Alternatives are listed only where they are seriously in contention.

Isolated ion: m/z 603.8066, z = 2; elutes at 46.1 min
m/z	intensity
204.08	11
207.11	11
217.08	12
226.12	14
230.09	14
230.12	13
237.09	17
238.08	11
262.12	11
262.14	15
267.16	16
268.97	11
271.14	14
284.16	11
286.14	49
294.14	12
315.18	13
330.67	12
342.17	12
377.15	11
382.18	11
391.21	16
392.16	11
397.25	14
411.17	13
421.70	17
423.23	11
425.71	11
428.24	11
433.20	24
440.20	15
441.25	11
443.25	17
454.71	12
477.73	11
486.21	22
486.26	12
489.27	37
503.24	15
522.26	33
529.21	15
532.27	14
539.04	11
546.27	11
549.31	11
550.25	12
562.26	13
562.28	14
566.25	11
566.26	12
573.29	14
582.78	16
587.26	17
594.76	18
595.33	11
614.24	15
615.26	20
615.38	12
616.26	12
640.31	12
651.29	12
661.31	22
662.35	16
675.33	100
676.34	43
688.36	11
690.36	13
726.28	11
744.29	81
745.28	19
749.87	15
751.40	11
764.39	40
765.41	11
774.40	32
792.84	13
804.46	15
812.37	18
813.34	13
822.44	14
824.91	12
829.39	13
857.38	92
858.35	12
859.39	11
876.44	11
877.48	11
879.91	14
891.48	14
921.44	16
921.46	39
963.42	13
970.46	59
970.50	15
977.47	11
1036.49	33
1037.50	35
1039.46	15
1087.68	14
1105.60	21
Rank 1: [+57.0215]-IDFVGELNDK [85%]
Modifications: carbamidomethylation on the N-terminus; Monoisotopic mass: 1205.5928 Da; Mass error: +4.8 ppm; Share of listed intensity explained: 20%; Bonds covered: 6 of 9; Residues the ladder does not order: G5-E6, L7-N8, D9-K10
Peak annotations: 262.14 -> y2, 489.27 -> y4, 675.33 -> y6, 774.40 -> y7, 921.46 -> y8, 1036.49 -> y9, 286.14 -> b2, 433.20 -> b3, 532.27 -> b4, 1037.50 -> y9 iso1

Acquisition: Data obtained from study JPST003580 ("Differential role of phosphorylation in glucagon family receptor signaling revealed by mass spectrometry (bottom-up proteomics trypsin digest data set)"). The sample originates from Homo sapiens. Sample details: strain: FreeStyle 293-F; material: cells; treatment: vehicle (DMSO); time: 10 min. The digestion used trypsin.